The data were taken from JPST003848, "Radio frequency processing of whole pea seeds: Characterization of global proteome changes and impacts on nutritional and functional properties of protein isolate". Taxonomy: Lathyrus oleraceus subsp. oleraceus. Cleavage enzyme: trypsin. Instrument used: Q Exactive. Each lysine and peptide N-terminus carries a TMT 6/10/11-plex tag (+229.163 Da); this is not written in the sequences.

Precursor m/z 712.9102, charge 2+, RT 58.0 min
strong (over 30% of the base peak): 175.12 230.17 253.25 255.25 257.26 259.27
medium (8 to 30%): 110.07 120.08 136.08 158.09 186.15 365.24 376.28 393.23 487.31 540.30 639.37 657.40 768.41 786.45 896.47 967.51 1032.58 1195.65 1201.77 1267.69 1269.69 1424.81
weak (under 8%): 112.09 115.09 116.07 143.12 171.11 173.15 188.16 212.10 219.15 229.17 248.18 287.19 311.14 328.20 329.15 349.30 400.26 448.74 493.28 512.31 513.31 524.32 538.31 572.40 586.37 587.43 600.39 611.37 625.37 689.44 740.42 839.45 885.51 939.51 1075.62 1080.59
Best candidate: YFVEAGAIAVR (near certain, 99%)
Calculated monoisotopic mass: 1423.8026 Da
Precursor error: +2.2 ppm
Bonds covered: 9 of 10
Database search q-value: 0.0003
Measured neutral mass: 1423.806 Da
What each peak is: 230.17 intact tag, 175.12 y1+, 896.47 b6+, 967.51 b7+, 1424.81 precursor+, 393.23 b1+, 657.40 y7+, 768.41 b4+, 365.24 a1+, 540.30 b2+, 1032.58 y10+, 639.37 b3+, 120.08 F immonium, 136.08 Y immonium, 786.45 y8+, 158.09 y1-NH3+, 885.51 y9+, 839.45 b5+, 512.31 a2+, 611.37 a3+, 328.20 y3-NH3+, 586.37 y6+, 329.15 int. EAGA, 939.51 a7+, 740.42 a4+, 1080.59 b8+, 112.09 R-NH3 immonium